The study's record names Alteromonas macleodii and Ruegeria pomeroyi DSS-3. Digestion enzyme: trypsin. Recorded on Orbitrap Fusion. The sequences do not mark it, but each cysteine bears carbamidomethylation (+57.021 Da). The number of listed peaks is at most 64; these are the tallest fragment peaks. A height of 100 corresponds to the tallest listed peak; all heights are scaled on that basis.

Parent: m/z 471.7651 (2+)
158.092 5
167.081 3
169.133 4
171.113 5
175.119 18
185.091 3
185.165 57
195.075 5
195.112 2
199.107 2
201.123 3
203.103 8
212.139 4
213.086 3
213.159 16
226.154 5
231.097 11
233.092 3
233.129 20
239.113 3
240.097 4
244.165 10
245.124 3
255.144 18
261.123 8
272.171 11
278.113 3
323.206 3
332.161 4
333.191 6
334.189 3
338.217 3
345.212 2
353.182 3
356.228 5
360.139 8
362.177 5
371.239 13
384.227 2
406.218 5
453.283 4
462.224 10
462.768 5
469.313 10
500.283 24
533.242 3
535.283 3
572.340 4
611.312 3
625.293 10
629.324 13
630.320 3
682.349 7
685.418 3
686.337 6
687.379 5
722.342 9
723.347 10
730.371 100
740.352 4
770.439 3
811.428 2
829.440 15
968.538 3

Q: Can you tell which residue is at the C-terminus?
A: It is arginine (R).

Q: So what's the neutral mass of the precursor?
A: Computed: 941.516 Da. Method: (m/z − 1.00728) × 2.

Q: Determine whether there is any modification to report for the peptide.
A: Nope.

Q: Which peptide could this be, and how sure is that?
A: IVTEEVPR - near certain

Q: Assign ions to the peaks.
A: {"730.37": "y6", "185.17": "a2", "500.28": "y4", "175.12": "y1", "255.14": "y2-NH3", "213.16": "b2", "829.44": "y7", "629.32": "y5", "371.24": "y3", "272.17": "y2", "231.10": "int TE", "203.10": "int TE-CO", "360.14": "int TEE", "158.09": "y1-NH3", "406.22": "y7-H2O(2+)", "213.09": "int TE-H2O", "201.12": "int VT", "611.31": "y5-H2O", "811.43": "y7-H2O"}
Further peaks fit a co-eluting peptide: KVQPYAPYEASR (3+, m/z 470.24): b3 356.23, b4 453.28, y5 625.29, b6 687.38, y6 722.34